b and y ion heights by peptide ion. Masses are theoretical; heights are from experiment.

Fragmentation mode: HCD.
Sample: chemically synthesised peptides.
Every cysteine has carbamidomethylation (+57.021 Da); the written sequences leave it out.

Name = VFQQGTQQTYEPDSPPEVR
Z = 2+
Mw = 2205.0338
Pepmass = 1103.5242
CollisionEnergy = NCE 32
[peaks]
896.447   100 (y8), 684.367   76 (y6), 597.336   53 (y5), 1289.601   28 (y11), 1188.553   27 (y10), 1025.490   27 (y9), 1417.659   17 (y12), 1703.787   16 (y15),
274.187   15 (y2), 375.203   10 (b3), 1545.718   10 (y13), 500.283   10 (y4), 247.144   10 (b2), 175.119   8 (y1), 503.261   7 (b4), 1646.766   6 (y14),
799.394   5 (y7), 1831.846   4 (y16), 789.389   4 (b7), 560.283   4 (b5), 661.330   3 (b6), 917.448   3 (b8), 1018.495   2 (b9)

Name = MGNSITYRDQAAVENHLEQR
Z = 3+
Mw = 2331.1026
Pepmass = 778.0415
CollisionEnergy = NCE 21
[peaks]
1015.473   100 (b18 2+), 915.448   99 (y15 2+), 303.178   78 (y2), 768.859   64 (b14 2+), 647.829   39 (y11 2+), 925.449   36 (y7), 796.406   35 (y6), 704.338   28 (b13 2+),
971.990   28 (y16 2+), 432.220   27 (y3), 654.804   23 (b12 2+), 950.952   21 (b17 2+), 682.363   21 (y5), 398.707   20 (y6 2+), 545.304   19 (y4), 705.342   17 (y12 2+),
503.228   17 (b5), 1024.517   16 (y8), 1095.554   16 (y9), 390.144   15 (b4), 864.924   15 (y14 2+), 1101.038   15 (y19 2+), 1038.467   14 (b9), 894.410   13 (b16 2+)

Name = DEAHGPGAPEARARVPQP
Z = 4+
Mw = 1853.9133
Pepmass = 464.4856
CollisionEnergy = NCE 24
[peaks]
560.815   100 (y10 2+), 537.622   86 (y16 3+), 374.212   38 (y10 3+), 701.881   26 (y14 2+), 580.624   20 (b17 3+), 580.636   20 (y17 3+), 116.071   16 (y1), 624.844   16 (y12 2+),
245.077   14 (b2), 447.767   13 (y8 2+), 513.943   12 (y15 3+), 735.306   10 (b8), 664.269   9 (b7), 673.370   7 (y13 2+), 512.288   6 (y9 2+), 510.194   6 (b5),
596.333   4 (y11 2+), 596.352   4 (y5), 368.156   3 (b8 2+)

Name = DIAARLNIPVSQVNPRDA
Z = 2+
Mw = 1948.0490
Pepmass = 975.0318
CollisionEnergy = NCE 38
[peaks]
917.518   100 (y17 2+), 1082.559   91 (y10), 458.236   45 (y4), 300.155   38 (b3), 867.505   38 (b8), 229.118   38 (b2), 527.294   22 (b5), 930.508   21 (b17 2+),
1309.686   20 (y12), 1422.770   20 (y13), 754.421   19 (b7), 1491.828   19 (b14), 872.995   16 (b16 2+), 886.438   15 (y8), 572.279   12 (y5), 1195.643   12 (y11),
1063.626   11 (b10), 371.193   11 (b4), 1278.716   10 (b12), 1150.658   9 (b11), 1377.785   7 (b13), 671.347   7 (y6), 860.976   6 (y16 2+), 789.939   6 (y14 2+),
985.506   6 (y9), 825.458   6 (y15 2+), 482.782   5 (b9 2+), 799.406   4 (y7), 640.378   3 (b6), 541.783   2 (y10 2+), 532.317   2 (b10 2+), 361.183   2 (y3)

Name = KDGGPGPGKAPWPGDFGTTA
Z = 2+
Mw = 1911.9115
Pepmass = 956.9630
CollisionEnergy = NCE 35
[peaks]
765.341   100 (y8), 1148.585   53 (b12), 865.453   40 (b10), 794.416   36 (b9), 191.103   25 (y2), 709.347   23 (b15 2+), 244.129   17 (b2), 666.321   13 (b8),
301.151   12 (b3), 512.246   11 (b6), 1048.473   11 (y10), 358.172   11 (b4), 574.796   9 (b12 2+), 496.240   9 (y5), 951.421   7 (y9), 623.322   7 (b13 2+),
782.881   7 (b16 2+), 962.505   7 (b11), 811.392   7 (b17 2+), 861.915   5 (b18 2+), 292.150   4 (y3), 651.833   4 (b14 2+), 481.756   4 (b11 2+), 912.439   3 (b19 2+),
455.225   3 (b5), 778.381   3 (y16 2+)

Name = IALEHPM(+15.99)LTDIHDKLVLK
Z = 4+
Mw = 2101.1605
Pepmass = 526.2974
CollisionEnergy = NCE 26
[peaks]
663.699   100 (y17 3+), 640.020   68 (y16 3+), 483.311   28 (y8 2+), 185.128   13 (b2), 769.934   9 (y13 2+), 513.625   7 (y13 3+), 559.312   5 (y14 3+), 602.326   5 (y15 3+),
147.113   4 (y1), 426.769   4 (y7 2+), 715.471   3 (y6), 838.464   2 (y14 2+), 564.314   2 (b5), 569.284   2 (b10 2+), 921.993   2 (b16 2+), 260.197   2 (y2),
600.444   1 (y5), 852.530   1 (y7), 721.408   1 (y12 2+), 1137.561   1 (b10), 902.985   1 (y15 2+)

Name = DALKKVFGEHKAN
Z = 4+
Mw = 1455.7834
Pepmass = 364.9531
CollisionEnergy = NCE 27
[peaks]
424.247   100 (y11 3+), 401.696   80 (y7 2+), 418.572   72 (b11 3+), 442.251   49 (b12 3+), 515.277   49 (y9 2+), 447.926   47 (y12 3+), 332.193   42 (y3), 187.071   38 (b2),
579.325   37 (y10 2+), 328.162   25 (y6 2+), 469.252   25 (y4), 133.061   23 (y1), 655.316   22 (y6), 386.552   21 (y10 3+), 802.384   14 (y7), 235.130   14 (y4 2+),
563.306   11 (b10 2+), 375.873   11 (b10 3+), 204.098   8 (y2), 627.354   7 (b11 2+), 556.345   7 (b5), 300.155   7 (b3), 343.854   6 (y9 3+), 328.211   6 (b6 2+),
428.250   5 (b4), 635.867   5 (y11 2+), 901.453   4 (y8), 301.156   4 (y8 3+), 401.745   3 (b7 2+), 299.651   3 (y5 2+)

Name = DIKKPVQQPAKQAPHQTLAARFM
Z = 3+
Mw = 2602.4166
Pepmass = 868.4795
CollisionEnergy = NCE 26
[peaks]
1060.065   100 (y19 2+), 833.946   19 (y15 2+), 485.308   17 (b4), 1124.113   12 (y20 2+), 716.917   12 (b13 2+), 586.306   10 (y10 2+), 1171.604   9 (y10), 897.975   6 (y16 2+),
898.002   6 (b16 2+), 809.434   5 (y7), 948.526   3 (b17 2+), 357.213   3 (b3), 1242.641   3 (y11), 962.005   3 (y17 2+), 708.386   3 (y6), 621.824   3 (y11 2+),
617.369   3 (b11 2+), 681.399   2 (b12 2+), 1011.539   2 (y18 2+), 595.302   2 (y5), 1370.700   2 (y12), 749.901   2 (y13 2+), 1432.827   2 (b13), 229.118   2 (b2),
1005.068   2 (b18 2+), 1188.160   2 (y21 2+), 524.265   2 (y4), 685.854   2 (y12 2+), 537.779   2 (y9 2+)

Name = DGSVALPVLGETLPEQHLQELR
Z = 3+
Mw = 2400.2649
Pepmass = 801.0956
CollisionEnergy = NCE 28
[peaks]
930.005   100 (y16 2+), 1149.601   29 (y9), 430.193   28 (b5), 1022.065   16 (y18 2+), 986.547   16 (y17 2+), 260.088   15 (b3), 543.277   12 (b6), 831.944   12 (y14 2+),
775.402   10 (y13 2+), 359.156   7 (b4), 575.304   7 (y9 2+), 658.388   5 (y5), 795.447   4 (y6), 545.304   4 (y4), 288.203   4 (y2), 1363.733   4 (y11),
1262.685   3 (y10), 1549.797   3 (y13), 175.119   3 (y1), 881.478   3 (y15 2+), 173.056   2 (b2), 417.246   2 (y3), 923.506   2 (y7), 746.891   2 (y12 2+),
1071.599   2 (y19 2+), 739.398   1 (b8), 1052.548   1 (y8), 1662.881   1 (y14), 852.483   1 (b9), 631.846   1 (y10 2+), 1492.775   1 (y12), 462.257   1 (y7 2+)

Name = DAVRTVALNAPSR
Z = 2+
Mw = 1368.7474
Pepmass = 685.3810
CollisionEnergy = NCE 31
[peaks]
627.867   100 (y12 2+), 928.521   12 (y9), 728.405   11 (y7), 1011.558   11 (b10), 175.119   9 (y1), 827.473   8 (y8), 657.368   6 (y6), 442.241   6 (b4),
359.204   6 (y3), 187.071   5 (b2), 940.521   5 (b9), 544.284   5 (y5), 430.241   4 (y4), 826.478   4 (b8), 713.394   4 (b7), 1195.643   3 (b12),
286.140   3 (b3), 642.357   2 (b6), 592.349   2 (y11 2+), 542.815   2 (y10 2+), 470.764   1 (b9 2+), 506.283   1 (b10 2+), 414.240   1 (y8 2+), 413.743   1 (b8 2+),
357.201   1 (b7 2+), 262.151   1 (y2)

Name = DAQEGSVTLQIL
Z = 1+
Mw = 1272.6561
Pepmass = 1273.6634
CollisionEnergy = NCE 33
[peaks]
315.130   100 (b3), 588.226   67 (b6), 444.173   58 (b4), 501.194   49 (b5), 788.342   43 (b8), 687.294   30 (b7), 187.071   19 (b2), 901.426   18 (b9),
373.245   11 (y3), 1029.485   10 (b10), 132.102   9 (y1), 1142.569   6 (b11), 245.186   5 (y2)

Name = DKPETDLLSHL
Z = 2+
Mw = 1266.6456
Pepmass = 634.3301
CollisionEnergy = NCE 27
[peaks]
1024.531   100 (y9), 512.769   86 (y9 2+), 244.129   37 (b2), 576.817   21 (y10 2+), 568.783   16 (b10 2+), 269.161   13 (y2), 356.193   12 (y3), 798.436   12 (y7),
582.361   6 (y5), 999.499   6 (b9), 927.478   6 (y8), 469.277   5 (y4), 697.388   5 (y6), 912.467   4 (b8), 686.299   3 (b6), 470.225   2 (b4),
341.182   1 (b3), 571.272   1 (b5), 132.102   1 (y1), 456.737   1 (b8 2+)

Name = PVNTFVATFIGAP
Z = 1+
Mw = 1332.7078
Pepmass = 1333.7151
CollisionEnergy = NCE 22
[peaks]
1218.652   100 (b12), 1090.593   55 (b10), 977.509   32 (b9), 1147.615   24 (b11), 658.356   19 (b6), 729.393   17 (b7), 830.441   17 (b8), 559.287   5 (b5),
775.435   3 (y8), 412.219   3 (b4)

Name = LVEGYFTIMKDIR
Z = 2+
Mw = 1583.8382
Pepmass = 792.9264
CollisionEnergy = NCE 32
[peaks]
288.203   100 (y2), 1023.566   56 (y8), 876.497   44 (y7), 1372.693   37 (y11), 1243.650   32 (y10), 213.160   31 (b2), 686.850   28 (y11 2+), 662.365   23 (y5),
775.449   20 (y6), 736.384   16 (y12 2+), 622.329   13 (y10 2+), 1297.650   13 (b11), 1186.629   12 (y9), 175.119   10 (y1), 403.230   9 (y3), 531.325   9 (y4),
399.224   7 (b4), 593.818   6 (y9 2+), 512.286   5 (y8 2+), 342.202   5 (b3), 438.752   4 (y7 2+), 810.403   1 (b7)